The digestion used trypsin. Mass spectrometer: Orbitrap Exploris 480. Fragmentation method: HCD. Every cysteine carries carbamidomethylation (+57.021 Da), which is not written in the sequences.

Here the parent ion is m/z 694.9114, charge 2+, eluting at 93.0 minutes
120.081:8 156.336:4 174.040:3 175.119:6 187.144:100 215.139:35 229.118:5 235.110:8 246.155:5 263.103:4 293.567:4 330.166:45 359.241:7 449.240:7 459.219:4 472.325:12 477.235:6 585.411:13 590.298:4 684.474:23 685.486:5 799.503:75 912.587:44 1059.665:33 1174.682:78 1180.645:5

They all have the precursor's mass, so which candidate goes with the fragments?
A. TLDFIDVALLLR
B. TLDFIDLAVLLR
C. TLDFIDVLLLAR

C; TLDFIDVLLLAR. The b and y ions that match come to 10 for A, 9 for B and 13 for C.

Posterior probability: 99%
Peak assignments:
175.119 y1
246.155 y2
359.241 y3
472.325 y4
585.411 y5
684.474 y6
799.503 y7
912.587 y8
1059.665 y9
1174.682 y10
215.139 b2
330.166 b3
477.235 b4
459.219 b4-H2O
187.144 a2
449.240 a4
229.118 internal-LD
235.110 internal-DF-CO
263.103 internal-DF
120.081 immonium F